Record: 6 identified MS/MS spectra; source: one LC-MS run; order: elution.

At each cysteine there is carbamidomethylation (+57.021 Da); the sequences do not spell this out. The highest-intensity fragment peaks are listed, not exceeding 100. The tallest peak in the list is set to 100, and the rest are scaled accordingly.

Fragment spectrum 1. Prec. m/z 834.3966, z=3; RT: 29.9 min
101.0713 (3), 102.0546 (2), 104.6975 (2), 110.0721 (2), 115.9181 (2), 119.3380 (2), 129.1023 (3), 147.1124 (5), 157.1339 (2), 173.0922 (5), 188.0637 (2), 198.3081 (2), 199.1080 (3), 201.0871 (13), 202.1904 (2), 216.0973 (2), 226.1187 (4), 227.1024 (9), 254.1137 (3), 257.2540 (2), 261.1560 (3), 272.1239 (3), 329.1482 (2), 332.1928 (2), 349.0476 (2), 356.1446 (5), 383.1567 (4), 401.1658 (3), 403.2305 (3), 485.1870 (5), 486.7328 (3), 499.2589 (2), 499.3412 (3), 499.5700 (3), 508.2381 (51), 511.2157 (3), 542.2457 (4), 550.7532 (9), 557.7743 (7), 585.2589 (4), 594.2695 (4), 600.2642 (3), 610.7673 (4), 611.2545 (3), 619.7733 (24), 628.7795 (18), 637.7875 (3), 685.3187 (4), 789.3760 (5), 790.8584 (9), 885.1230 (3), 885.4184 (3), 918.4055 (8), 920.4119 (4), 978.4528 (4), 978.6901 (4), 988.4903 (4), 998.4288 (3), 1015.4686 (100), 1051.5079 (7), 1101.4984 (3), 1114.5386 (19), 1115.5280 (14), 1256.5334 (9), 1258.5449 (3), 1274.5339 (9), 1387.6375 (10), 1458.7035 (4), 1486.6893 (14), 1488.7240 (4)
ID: EAAEQAERSQSSIVPEEEQAANK (confidence 0.99)
Protein: SWI/SNF-related matrix-associated actin-dependent regulator of chromatin subfamily E member 1 (SMARCE1, Q969G3)
What each peak is: 101.0713: immonium Q, 102.0546: a1+, 129.1023: y1-H2O+, 147.1124: y1+, 173.0922: a2+, 199.1080: internal-PE-CO, 201.0871: b2+, 216.0973: internal-SQ, 227.1024: internal-PE, 254.1137: b3-H2O+, 261.1560: y2+, 272.1239: b3+, 329.1482: internal-AEQ, 332.1928: y3+, 356.1446: internal-PEE, 383.1567: b4-H2O+, 401.1658: b4+, 403.2305: y4+, 485.1870: internal-PEEE, 508.2381: y9++, 511.2157: b5-H2O+, 542.2457: b10-NH3++, 550.7532: b10++, 557.7743: y10++, 585.2589: b11-H2O++, 594.2695: b11++, 600.2642: b6+, 628.7795: b12-H2O++, 637.7875: b12++, 685.3187: b13-H2O++, 789.3760: y7+, 885.4184: b8+, 918.4055: y8+, 998.4288: y9-NH3+, 1015.4686: y9+, 1114.5386: y10+, 1115.5280: y20++, 1256.5334: b12-H2O+, 1387.6375: b13+

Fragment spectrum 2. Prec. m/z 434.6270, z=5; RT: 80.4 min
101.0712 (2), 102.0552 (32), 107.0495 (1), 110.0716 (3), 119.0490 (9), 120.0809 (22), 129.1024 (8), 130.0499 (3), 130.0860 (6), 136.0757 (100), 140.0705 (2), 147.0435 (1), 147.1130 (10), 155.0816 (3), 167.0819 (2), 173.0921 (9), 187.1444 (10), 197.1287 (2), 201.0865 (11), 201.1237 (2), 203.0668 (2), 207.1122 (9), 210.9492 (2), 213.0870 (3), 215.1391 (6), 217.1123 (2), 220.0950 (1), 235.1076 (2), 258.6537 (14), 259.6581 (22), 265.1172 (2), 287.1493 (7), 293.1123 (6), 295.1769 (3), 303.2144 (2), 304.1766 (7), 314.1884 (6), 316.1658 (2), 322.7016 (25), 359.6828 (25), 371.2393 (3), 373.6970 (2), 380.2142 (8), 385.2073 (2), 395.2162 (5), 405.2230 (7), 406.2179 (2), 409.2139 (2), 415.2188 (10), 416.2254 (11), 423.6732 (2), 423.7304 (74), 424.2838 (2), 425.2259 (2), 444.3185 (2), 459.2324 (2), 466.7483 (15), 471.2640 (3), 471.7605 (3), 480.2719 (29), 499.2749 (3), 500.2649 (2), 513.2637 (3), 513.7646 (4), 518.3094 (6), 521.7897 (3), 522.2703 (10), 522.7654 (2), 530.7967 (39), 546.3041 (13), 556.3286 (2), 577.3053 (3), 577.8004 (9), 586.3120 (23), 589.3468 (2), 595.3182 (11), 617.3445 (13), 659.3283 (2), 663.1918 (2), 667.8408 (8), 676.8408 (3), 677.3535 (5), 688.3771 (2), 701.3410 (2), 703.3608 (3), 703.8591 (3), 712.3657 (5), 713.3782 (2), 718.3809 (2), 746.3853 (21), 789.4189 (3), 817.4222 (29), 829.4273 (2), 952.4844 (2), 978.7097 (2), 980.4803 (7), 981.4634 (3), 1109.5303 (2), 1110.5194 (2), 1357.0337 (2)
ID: FREIAEAYETLSDANRRK (confidence 0.99)
Protein: DnaJ homolog subfamily B member 9 (DNAJB9, Q9UBS3)
What each peak is: 102.0552: immonium E, 120.0809: immonium F, 129.1024: y1-H2O+, 130.0860: y1-NH3+, 136.0757: immonium Y, 147.1130: y1+, 173.0921: internal-AE-CO, 187.1444: internal-TL-CO, 197.1287: internal-TL-H2O, 201.0865: internal-AE, 201.1237: internal-LS, 203.0668: internal-SD, 207.1122: internal-AY-CO, 215.1391: internal-TL, 217.1123: b3++, 235.1076: internal-AY, 265.1172: internal-YE-CO, 287.1493: b2-NH3+, 293.1123: internal-YE, 303.2144: y2+, 304.1766: b2+, 314.1884: y5-NH3++, 322.7016: y5++, 373.6970: b6++, 380.2142: y6++, 385.2073: internal-IAEA, 405.2230: a3+, 409.2139: b7++, 415.2188: y7-NH3++, 423.7304: y7++, 471.2640: y8-H2O++, 471.7605: y8-NH3++, 480.2719: y8++, 518.3094: a4+, 521.7897: y9-H2O++, 530.7967: y9++, 546.3041: b4+, 556.3286: y4-NH3+, 586.3120: y10-H2O++, 589.3468: a5+, 595.3182: y10++, 617.3445: b5+, 667.8408: y11-H2O++, 703.3608: y12-H2O++, 703.8591: y12-NH3++, 712.3657: y12++, 746.3853: b6+, 817.4222: b7+, 829.4273: y7-NH3+, 952.4844: a8+, 980.4803: b8+, 1109.5303: b9+

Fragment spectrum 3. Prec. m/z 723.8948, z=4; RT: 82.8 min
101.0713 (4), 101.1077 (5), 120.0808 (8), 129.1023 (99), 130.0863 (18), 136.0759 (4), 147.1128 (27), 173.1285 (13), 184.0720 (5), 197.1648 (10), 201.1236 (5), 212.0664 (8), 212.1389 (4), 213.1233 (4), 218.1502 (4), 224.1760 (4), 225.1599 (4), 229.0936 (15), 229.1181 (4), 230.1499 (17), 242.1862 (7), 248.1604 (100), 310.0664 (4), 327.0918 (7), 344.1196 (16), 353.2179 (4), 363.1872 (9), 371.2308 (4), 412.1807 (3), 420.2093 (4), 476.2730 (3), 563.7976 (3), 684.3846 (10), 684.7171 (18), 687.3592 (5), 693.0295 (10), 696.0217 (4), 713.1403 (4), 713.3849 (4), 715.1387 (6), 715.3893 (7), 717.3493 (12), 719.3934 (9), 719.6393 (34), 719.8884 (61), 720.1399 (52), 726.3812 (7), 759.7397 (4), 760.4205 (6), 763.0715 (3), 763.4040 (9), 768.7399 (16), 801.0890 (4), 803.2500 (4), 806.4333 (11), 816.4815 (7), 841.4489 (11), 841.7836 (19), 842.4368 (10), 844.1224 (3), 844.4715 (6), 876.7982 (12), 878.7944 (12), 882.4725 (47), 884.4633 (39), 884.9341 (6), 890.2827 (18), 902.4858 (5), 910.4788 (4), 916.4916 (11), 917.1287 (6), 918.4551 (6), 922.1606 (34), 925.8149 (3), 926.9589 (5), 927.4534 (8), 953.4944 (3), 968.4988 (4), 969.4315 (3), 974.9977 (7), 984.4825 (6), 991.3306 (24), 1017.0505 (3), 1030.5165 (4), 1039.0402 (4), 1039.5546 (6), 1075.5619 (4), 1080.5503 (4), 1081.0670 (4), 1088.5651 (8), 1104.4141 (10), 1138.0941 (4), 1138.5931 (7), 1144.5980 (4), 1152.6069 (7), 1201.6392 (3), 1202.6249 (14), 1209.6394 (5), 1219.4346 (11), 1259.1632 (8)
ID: KLENEVEQRHTLTRNLDVQLLDTK (confidence 0.99)
Protein: Nucleoprotein TPR (TPR, P12270)
What each peak is: 101.0713: immonium Q, 101.1077: a1+, 129.1023: y1-H2O+, 130.0863: y1-NH3+, 147.1128: y1+, 201.1236: internal-EV-CO, 224.1760: b2-H2O+, 225.1599: b2-NH3+, 229.1181: internal-EV, 230.1499: y2-H2O+, 242.1862: b2+, 248.1604: y2+, 353.2179: b3-H2O+, 363.1872: y3+, 371.2308: b3+, 476.2730: y4+, 563.7976: b9++, 684.3846: y17+++, 684.7171: y17+++ 13C, 693.0295: b17+++, 713.3849: b6+, 719.3934: parent-H2O++++, 719.6393: parent-NH3++++, 719.8884: parent-NH3++++ 13C, 720.1399: parent-NH3++++ 13C2, 760.4205: y19+++, 768.7399: b19+++, 806.4333: b20+++, 816.4815: y7+, 841.4489: y21+++, 841.7836: y21+++ 13C, 844.1224: b21+++, 882.4725: b22+++, 884.4633: y22+++, 922.1606: y23+++, 1039.0402: b17++, 1088.5651: b18++, 1152.6069: b19++

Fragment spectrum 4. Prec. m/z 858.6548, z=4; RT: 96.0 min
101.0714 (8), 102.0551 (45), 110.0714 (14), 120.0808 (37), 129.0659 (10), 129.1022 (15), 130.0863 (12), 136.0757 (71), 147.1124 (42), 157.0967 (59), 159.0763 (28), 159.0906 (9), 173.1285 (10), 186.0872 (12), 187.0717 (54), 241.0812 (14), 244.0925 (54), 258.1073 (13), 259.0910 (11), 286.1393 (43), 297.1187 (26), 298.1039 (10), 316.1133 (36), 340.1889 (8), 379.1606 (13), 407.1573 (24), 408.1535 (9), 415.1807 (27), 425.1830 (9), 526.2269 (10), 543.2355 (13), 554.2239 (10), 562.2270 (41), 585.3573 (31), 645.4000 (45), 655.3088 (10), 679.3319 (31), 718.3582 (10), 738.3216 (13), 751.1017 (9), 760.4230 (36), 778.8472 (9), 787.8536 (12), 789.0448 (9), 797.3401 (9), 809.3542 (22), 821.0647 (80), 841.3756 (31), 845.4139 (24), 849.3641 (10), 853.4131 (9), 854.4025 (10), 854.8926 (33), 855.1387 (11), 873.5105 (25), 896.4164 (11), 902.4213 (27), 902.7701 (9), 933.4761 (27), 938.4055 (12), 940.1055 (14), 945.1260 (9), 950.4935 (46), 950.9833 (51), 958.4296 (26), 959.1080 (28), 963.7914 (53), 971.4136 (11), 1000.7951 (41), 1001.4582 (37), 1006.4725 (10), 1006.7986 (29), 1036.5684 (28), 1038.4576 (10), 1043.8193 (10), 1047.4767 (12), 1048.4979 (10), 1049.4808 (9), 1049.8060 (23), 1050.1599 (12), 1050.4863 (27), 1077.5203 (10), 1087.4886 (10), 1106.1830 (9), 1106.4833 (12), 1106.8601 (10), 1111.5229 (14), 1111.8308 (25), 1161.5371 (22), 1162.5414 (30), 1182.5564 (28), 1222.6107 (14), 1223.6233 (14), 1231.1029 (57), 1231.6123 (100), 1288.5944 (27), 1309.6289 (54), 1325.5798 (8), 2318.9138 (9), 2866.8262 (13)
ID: VGEEQGQENPPDHDPIHDQSWYLDQTLRK (confidence 0.99)
Protein: Lysine-specific demethylase 3B (KDM3B, Q7LBC6)
What each peak is: 101.0714: immonium Q, 102.0551: immonium E, 110.0714: immonium H, 129.1022: a2+, 130.0863: y1-NH3+, 136.0757: immonium Y, 147.1124: y1+, 157.0967: b2+, 159.0906: immonium W, 286.1393: b3+, 298.1039: internal-GEE-H2O, 316.1133: internal-GEE, 415.1807: b4+, 543.2355: b5+, 562.2270: internal-PPDHD, 645.4000: y5+, 760.4230: y6+, 821.0647: y20+++, 845.4139: y13++, 854.4025: parent-NH3++++, 873.5105: y7+, 950.4935: y15++, 963.7914: y24+++, 971.4136: b9+, 1006.4725: y25+++, 1006.7986: y25+++ 13C, 1036.5684: y8+, 1043.8193: b27+++, 1049.4808: y26+++, 1049.8060: y26+++ 13C, 1111.5229: y28+++, 1182.5564: y19++, 1231.1029: y20++, 1231.6123: y20++ 13C

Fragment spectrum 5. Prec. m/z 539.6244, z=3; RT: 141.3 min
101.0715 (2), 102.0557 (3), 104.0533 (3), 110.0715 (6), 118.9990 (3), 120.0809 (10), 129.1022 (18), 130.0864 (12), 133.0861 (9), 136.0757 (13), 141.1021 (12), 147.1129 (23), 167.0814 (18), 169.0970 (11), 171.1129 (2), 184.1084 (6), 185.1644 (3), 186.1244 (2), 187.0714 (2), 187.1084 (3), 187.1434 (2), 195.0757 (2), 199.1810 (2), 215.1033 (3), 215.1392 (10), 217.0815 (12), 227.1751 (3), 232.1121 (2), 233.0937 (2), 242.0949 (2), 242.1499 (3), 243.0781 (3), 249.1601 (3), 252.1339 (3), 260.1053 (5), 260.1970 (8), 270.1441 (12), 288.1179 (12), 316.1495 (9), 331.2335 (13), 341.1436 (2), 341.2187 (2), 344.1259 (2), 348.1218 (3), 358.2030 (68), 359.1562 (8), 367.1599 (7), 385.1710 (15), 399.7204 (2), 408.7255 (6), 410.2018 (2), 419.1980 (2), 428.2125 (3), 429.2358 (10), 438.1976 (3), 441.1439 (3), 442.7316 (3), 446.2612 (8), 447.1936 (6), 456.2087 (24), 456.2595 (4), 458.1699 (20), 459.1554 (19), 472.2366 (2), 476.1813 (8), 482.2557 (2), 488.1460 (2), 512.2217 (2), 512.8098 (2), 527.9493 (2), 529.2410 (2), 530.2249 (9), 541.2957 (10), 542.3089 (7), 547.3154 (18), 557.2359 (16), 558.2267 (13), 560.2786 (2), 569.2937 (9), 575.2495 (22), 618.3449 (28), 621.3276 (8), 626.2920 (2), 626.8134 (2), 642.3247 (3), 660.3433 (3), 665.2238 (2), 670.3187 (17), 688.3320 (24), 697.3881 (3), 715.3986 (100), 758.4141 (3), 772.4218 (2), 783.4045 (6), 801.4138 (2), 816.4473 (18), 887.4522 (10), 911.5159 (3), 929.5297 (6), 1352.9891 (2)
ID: QMTDVLLTPATDALK (confidence 0.99)
Protein: Nuclear pore complex protein Nup93 (NUP93, Q8N1F7)
What each peak is: 101.0715: a1+, 104.0533: immonium M, 129.1022: y1-H2O+, 130.0864: y1-NH3+, 141.1021: internal-PA-CO, 147.1129: y1+, 169.0970: internal-PA, 187.0714: internal-DA, 187.1084: internal-DV-CO, 187.1434: internal-LT-CO, 199.1810: internal-LL-CO, 215.1033: internal-DV, 215.1392: internal-LT, 217.0815: internal-TD, 227.1751: internal-LL, 232.1121: a2+, 233.0937: internal-MT, 242.0949: b2-H2O+, 243.0781: b2-NH3+, 252.1339: internal-TPA-H2O, 260.1053: b2+, 260.1970: y2+, 270.1441: internal-TPA, 288.1179: internal-ATD, 316.1495: internal-TDV, 331.2335: y3+, 344.1259: b3-NH3+, 348.1218: internal-MTD, 358.2030: y7++, 359.1562: internal-ATDA, 385.1710: internal-PATD, 399.7204: y8-H2O++, 408.7255: y8++, 429.2358: y4-NH3+, 446.2612: y4+, 447.1936: internal-MTDV, 456.2087: internal-PATDA, 456.2595: y9-H2O++, 458.1699: b4-H2O+, 459.1554: b4-NH3+, 476.1813: b4+, 512.8098: y10-H2O++, 557.2359: b5-H2O+, 558.2267: b5-NH3+, 569.2937: internal-PATDAL, 575.2495: b5+, 618.3449: y6+, 660.3433: a6+, 670.3187: b6-H2O+, 688.3320: b6+, 697.3881: y7-H2O+, 715.3986: y7+, 783.4045: b7-H2O+, 801.4138: b7+, 816.4473: y8+, 911.5159: y9-H2O+, 929.5297: y9+

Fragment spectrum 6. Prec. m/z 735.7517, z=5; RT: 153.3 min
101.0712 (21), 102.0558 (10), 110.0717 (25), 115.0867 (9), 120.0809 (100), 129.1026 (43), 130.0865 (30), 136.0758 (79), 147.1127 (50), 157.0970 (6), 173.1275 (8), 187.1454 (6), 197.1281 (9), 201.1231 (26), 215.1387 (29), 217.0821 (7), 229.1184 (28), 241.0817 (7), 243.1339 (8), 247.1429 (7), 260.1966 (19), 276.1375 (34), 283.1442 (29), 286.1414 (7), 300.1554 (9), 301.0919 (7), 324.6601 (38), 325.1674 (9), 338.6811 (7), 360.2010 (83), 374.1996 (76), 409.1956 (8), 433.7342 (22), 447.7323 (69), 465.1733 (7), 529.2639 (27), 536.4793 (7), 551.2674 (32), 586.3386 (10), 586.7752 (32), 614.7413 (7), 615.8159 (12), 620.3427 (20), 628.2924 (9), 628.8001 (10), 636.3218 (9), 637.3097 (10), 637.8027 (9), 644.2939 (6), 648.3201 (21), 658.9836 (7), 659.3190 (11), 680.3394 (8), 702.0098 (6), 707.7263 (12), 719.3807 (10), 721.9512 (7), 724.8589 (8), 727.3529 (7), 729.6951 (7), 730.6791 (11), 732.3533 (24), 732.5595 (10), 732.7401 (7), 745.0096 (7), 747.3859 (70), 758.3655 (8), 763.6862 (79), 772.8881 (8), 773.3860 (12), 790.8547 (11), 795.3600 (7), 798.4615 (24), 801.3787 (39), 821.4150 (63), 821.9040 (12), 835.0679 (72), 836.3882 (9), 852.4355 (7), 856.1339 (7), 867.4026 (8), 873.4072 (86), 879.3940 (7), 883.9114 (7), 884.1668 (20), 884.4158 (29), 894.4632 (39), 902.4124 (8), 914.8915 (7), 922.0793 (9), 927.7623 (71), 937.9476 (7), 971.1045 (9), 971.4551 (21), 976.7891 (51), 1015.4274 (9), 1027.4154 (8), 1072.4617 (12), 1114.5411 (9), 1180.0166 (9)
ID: AAHRDPVFYDTLGEEAREEEEGIREEEEQLK (confidence 0.90)
Protein: MAX gene-associated protein (MGA, Q8IWI9)
What each peak is: 101.0712: immonium Q, 102.0558: immonium E, 110.0717: immonium H, 115.0867: a2+, 120.0809: immonium F, 129.1026: y1-H2O+, 130.0865: y1-NH3+, 136.0758: immonium Y, 147.1127: y1+, 187.1454: internal-TL-CO, 197.1281: internal-PV, 215.1387: internal-TL, 217.0821: internal-DT, 247.1429: internal-VF, 260.1966: y2+, 276.1375: b5++, 300.1554: internal-LGE, 324.6601: b6++, 374.1996: b7++, 409.1956: internal-HRD, 447.7323: b8++, 529.2639: b9++, 551.2674: b5+, 586.7752: b10++, 615.8159: y10++, 628.2924: b11-H2O++, 628.8001: b11-H2O++ 13C, 637.3097: b11++, 648.3201: b6+, 680.3394: y11++, 732.3533: parent-NH3^5, 732.5595: parent-NH3^5 13C, 747.3859: b7+, 758.3655: y6-NH3+, 763.6862: y19+++, 801.3787: y20+++, 835.0679: y21+++, 873.4072: y22+++, 894.4632: b8+, 927.7623: y23+++, 976.7891: y24+++

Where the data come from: Species of origin: Homo sapiens. Sample details: method: Q Exactive, LC-MS/MS. Protease used: trypsin. Fragmented using HCD.